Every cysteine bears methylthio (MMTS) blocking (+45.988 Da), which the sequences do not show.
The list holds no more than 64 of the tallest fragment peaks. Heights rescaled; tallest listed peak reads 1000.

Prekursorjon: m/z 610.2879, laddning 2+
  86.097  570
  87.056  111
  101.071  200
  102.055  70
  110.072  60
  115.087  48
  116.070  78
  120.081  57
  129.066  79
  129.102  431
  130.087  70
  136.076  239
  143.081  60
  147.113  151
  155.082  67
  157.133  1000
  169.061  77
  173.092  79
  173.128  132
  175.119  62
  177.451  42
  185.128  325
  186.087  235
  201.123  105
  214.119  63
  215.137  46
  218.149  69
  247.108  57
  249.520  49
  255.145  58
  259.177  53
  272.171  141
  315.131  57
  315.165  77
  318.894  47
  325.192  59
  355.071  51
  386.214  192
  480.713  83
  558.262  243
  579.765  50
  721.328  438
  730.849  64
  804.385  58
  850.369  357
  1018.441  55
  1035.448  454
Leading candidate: AIGQEYGDNPR [0.99]
Modified residues: none
Intensity explained: 67%
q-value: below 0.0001
Protein match: Uncharacterized protein LOC103522358 (LOC103522358, A0A1S3DP87)
Residues: 61-71
Taxon: Diaphorina citri
Residues whose order the peaks leave open: A1-I2, G3-Q4, G7-D8
Peaks accounted for: 157.133 = a2 | 86.097 = imm L/I | 1035.448 = y9 | 721.328 = y6 | 850.369 = y7 | 185.128 = b2 | 558.262 = y5 | 136.076 = imm Y | 186.087 = int. GQ | 101.071 = imm Q | 386.214 = y3 | 272.171 = y2 | 87.056 = imm N | 480.713 = y8-H2O²⁺ | 102.055 = imm E | 175.119 = y1 | 255.145 = y2-NH3 | 315.131 = int. GQE

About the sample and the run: The sample under study is from Diaphorina citri. Protease for the digest: trypsin. Acquisition instrument: Q Exactive.